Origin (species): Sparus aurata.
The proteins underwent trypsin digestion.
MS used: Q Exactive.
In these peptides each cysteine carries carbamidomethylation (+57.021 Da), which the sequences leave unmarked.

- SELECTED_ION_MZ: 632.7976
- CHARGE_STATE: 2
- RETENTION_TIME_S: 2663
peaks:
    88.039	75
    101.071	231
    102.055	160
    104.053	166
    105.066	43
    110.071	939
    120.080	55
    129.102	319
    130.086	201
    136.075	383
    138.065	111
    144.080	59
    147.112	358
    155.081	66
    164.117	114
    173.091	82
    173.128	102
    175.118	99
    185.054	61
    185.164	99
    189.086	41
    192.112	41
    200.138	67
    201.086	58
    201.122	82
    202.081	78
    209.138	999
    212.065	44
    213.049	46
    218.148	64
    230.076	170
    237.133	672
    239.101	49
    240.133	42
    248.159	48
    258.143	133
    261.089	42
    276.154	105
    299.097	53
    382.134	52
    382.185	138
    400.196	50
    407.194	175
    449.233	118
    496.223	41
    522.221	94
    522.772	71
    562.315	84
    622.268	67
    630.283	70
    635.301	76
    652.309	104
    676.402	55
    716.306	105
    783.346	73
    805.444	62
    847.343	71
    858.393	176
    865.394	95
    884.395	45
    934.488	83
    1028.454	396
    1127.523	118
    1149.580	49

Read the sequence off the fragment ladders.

The neutral mass is 1263.581 Da for the 2+ precursor at m/z 632.7976.

Reading the y ions from the C-terminus, with water plus a proton (19.018) as the start:
y1 147.112: +128.094 = K
y2 276.154: +129.042 = E
y3 407.194: +131.040 = M
y4 522.221: +115.027 = D
y5 635.301: +113.080 = L/I
y7 865.394: +230.093 = a mass that would fit E + T, or M + V
y8 1028.454: +163.060 = Y
y9 1127.523: +99.069 = V
From the last y ion to the whole peptide (MH+): 137.06 = H

Series: b; read from: N-terminus; start: a proton (1.007):
b2 237.133: +236.126 = a mass that would fit H + V
b3 400.196: +163.063 = Y
b5 630.283: +230.087 = a mass that would fit E + T
b7 858.393: +228.110 = a mass that would fit D + L/I, or E + V, or M + P
Last b ion to MH+ minus water: 388.18 = residues not identified by this step

That gives HVY[gap 230.087]LDMEK; these steps do not settle the rest. L stands for leucine or isoleucine, which have the same mass.

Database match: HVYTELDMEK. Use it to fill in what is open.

The gap of 230.087 is TE, calculated 230.090.
Peptide mass: 1263.581 Da (calculated).

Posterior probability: 99%
What each peak is:
147.112,y1
276.154,y2
407.194,y3
522.221,y4
635.301,y5
865.394,y7
1028.454,y8
1127.523,y9
237.133,b2
400.196,b3
630.283,b5
858.393,b7
129.102,y1-H2O
130.086,y1-NH3
258.143,y2-H2O
382.185,b3-H2O
209.138,a2
261.089,internal-ME
88.039,immonium D
102.055,immonium E
104.053,immonium M
110.071,immonium H
136.075,immonium Y